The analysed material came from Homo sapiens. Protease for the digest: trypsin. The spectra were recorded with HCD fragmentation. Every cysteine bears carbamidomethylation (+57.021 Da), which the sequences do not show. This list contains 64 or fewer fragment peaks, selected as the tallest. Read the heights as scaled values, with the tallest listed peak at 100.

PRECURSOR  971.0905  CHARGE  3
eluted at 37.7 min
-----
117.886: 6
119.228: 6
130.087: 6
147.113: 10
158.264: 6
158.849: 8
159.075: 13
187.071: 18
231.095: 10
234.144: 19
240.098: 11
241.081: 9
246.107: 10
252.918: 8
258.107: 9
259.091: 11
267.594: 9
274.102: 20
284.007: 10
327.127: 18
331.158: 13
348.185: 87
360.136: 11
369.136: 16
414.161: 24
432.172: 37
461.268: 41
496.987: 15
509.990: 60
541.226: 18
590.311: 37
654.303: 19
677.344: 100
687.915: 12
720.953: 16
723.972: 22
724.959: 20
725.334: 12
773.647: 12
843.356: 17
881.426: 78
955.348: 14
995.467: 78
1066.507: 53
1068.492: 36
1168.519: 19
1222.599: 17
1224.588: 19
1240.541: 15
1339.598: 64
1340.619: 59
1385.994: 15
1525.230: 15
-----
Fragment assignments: 147.113 -> y1, 234.144 -> y2, 348.185 -> y3, 461.268 -> y4, 590.311 -> y5, 677.344 -> y6, 881.426 -> y8, 995.467 -> y9, 1066.507 -> y10, 1224.588 -> y12, 1339.598 -> y13, 1240.541 -> y23++, 187.071 -> b2, 274.102 -> b3, 432.172 -> b5, 843.356 -> b9, 130.087 -> y1-NH3, 331.158 -> y3-NH3, 725.334 -> y14-H2O++, 327.127 -> b4-H2O, 414.161 -> b5-H2O, 955.348 -> b10-NH3, 1168.519 -> b12-H2O, 159.075 -> a2, 246.107 -> a3, 231.095 -> TE internal, 240.098 -> EQ-H2O internal, 241.081 -> EE-H2O internal, 258.107 -> EQ internal, 259.091 -> EE internal, 360.136 -> TEE internal, 541.226 -> PANEE internal, 654.303 -> PANEEI internal
Best hit: GESASPANEEITEEQN[Deamidated]GTANGFSEINSK [98%]
Mods: deamidation on N16
Matched intensity: 72%
Bond coverage: 15 of 27
Precursor neutral mass: 2910.250 Da
Order not shown by the fragments: G1-E2, A4-S5, P6-E9, E10-Q15, G17-T18, G21-F22